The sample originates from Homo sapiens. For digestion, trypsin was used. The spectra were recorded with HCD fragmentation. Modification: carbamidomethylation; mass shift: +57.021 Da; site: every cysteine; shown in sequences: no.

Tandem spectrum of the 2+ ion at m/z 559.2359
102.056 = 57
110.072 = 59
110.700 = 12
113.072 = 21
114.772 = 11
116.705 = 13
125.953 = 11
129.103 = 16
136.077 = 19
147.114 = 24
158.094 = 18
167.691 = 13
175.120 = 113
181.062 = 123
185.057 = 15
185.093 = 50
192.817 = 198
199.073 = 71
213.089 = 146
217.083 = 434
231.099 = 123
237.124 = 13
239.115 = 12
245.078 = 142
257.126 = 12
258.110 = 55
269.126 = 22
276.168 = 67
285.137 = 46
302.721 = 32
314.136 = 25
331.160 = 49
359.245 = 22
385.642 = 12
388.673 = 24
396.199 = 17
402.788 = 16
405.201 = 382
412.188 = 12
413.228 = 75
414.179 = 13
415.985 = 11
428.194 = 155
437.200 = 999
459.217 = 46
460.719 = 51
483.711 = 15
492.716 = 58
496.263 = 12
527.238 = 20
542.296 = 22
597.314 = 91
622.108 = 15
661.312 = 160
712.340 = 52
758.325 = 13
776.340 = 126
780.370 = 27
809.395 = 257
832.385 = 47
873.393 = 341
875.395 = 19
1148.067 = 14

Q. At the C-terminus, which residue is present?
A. Arginine (R).

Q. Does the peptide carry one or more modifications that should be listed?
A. Affirmative: oxidation on M6.

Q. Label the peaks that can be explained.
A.
175.120 y1
276.168 y2
413.228 y3
661.312 y5
331.160 y5^2
776.340 y6
388.673 y6^2
873.393 y7
437.200 y7^2
245.078 b2
158.094 y1-NH3
396.199 y3-NH3
496.263 y4-CH4SO
597.314 y5-CH4SO
712.340 y6-CH4SO
758.325 y6-H2O
809.395 y7-CH4SO
405.201 y7-CH4SO^2
428.194 y7-H2O^2
492.716 y8-H2O^2
217.083 a2
314.136 a3
527.238 prec-CH4SO^2
185.093 int(PD-CO)
213.089 int(PD)
239.115 int(HT)
102.056 immonium E
110.072 immonium H

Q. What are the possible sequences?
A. DEPDTM(+15.99)HTR
Match probability: 99%

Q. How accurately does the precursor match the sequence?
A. Calc. m/z 559.2326, error +6.0 ppm.

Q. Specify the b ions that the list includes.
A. b2.

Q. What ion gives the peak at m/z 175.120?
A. The peak at m/z 175.120 is assigned to y1, which represents the last residue (R), charge 1+.

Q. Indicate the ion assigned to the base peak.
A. For m/z 437.200, the assignment is y7^2: the last 7 residues (PDTMHTR), charge 2+.